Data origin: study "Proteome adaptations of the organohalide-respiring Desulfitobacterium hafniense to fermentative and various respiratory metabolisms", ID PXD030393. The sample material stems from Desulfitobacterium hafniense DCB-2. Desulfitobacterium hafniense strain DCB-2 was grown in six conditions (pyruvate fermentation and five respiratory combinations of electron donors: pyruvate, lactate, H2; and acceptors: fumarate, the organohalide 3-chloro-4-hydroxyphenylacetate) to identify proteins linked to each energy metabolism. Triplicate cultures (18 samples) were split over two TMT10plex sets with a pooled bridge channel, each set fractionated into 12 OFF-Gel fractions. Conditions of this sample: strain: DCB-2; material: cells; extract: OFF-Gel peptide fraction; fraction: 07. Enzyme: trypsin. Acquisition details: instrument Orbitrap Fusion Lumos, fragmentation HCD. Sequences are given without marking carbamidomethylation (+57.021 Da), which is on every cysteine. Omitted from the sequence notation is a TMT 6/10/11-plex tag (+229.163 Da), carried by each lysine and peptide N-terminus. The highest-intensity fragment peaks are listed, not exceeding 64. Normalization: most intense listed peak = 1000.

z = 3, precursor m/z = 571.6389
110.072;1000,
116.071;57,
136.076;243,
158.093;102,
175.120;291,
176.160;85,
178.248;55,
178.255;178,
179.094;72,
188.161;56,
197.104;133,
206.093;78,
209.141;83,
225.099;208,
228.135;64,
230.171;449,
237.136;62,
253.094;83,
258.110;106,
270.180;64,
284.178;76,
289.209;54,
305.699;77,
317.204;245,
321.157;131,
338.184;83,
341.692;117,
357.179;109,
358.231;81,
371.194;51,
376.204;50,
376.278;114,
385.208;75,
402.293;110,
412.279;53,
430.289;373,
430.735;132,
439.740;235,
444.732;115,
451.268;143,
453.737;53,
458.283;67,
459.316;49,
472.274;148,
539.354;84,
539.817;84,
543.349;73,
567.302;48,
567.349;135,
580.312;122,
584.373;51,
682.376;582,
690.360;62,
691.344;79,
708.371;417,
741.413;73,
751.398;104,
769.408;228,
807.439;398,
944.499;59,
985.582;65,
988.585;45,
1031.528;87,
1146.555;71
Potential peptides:
1. SLHDSHVQELYR: 99%
Modifications: only the fixed ones; Molecular formula: C72[13C]4H118N21[15N]O23; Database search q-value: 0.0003; Protein match: Transcriptional regulator, ArsR family (Dhaf_0928, B8FYA4); Species: Desulfitobacterium hafniense; Precursor neutral mass: 1711.895 Da; Termini: one end was not made by the enzyme; Order taken from the database: none
Fragment matches:
* 110.072 = immonium H
* 682.376 = b4
* 230.171 = cleaved tag
* 708.371 = y5
* 807.439 = y6
* 430.289 = b2
* 175.120 = y1
* 317.204 = b1
* 136.076 = immonium Y
* 769.408 = b5
* 225.099 = int. SH
* 451.268 = y3
* 567.349 = b3
* 197.104 = int. SH-CO
* 321.157 = y2-NH3
* 580.312 = y4
* 341.692 = b4++
* 444.732 = b6-H2O++
* 402.293 = a2
* 357.179 = int. VQE
* 258.110 = int. QE
* 751.398 = b5-H2O
* 158.093 = y1-NH3
* 1031.528 = y8
* 539.354 = a3
* 338.184 = y2
* 253.094 = int. HD
* 209.141 = int. HV-CO
* 691.344 = y5-NH3
* 284.178 = b3++
* 385.208 = b5++
* 741.413 = a5
* 1146.555 = y9
* 228.135 = int. VQ
* 690.360 = y5-H2O
* 237.136 = int. HV
* 944.499 = y7
* 289.209 = a1
* 453.737 = b6++
* 412.279 = b2-H2O
* 371.194 = int. QEL
* 376.204 = b5-H2O++
* 567.302 = b8++